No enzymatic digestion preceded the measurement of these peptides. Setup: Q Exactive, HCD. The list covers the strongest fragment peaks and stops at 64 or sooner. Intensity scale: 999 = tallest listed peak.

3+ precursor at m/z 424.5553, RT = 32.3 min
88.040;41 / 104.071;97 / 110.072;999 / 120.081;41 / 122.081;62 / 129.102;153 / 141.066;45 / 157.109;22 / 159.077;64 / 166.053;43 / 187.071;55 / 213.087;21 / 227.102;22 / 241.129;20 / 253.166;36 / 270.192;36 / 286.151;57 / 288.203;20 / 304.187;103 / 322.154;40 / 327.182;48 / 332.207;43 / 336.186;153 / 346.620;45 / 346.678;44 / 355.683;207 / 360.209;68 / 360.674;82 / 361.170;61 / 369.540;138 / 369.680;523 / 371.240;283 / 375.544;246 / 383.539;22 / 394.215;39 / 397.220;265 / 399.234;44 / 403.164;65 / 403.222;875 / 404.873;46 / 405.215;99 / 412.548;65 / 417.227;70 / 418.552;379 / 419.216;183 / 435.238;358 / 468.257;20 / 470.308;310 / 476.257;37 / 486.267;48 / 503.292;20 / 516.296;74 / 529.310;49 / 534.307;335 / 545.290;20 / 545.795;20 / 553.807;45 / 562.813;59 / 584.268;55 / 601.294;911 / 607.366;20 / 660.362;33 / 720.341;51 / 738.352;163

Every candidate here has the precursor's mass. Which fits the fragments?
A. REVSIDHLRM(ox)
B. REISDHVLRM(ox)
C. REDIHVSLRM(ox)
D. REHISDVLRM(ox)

B = REISDHVLRM(ox).

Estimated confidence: 0.99
Annotated peaks: 110.07 = Imm-H, 601.29 = b5, 403.22 = p-CH4SO^3, 369.68 = b6^2, 418.55 = p-H2O^3, 435.24 = y3, 534.31 = y4, 470.31 = y4-CH4SO, 371.24 = a3, 419.22 = b7^2, 738.35 = b6, 336.19 = y5^2, 304.19 = y5-CH4SO^2, 360.67 = b6-H2O^2, 516.30 = y4-H2O, 417.23 = y3-H2O, 361.17 = b6-NH3^2, 286.15 = b2, 584.27 = b5-NH3, 720.34 = b6-H2O, 486.27 = b4, 553.81 = b9^2, 399.23 = b3, 166.05 = y1, 88.04 = Imm-D, 322.15 = y2, 270.19 = internal LR, 607.37 = y5-CH4SO, 468.26 = b4-H2O, 545.80 = b9-NH3^2 isotope, 545.29 = b9-NH3^2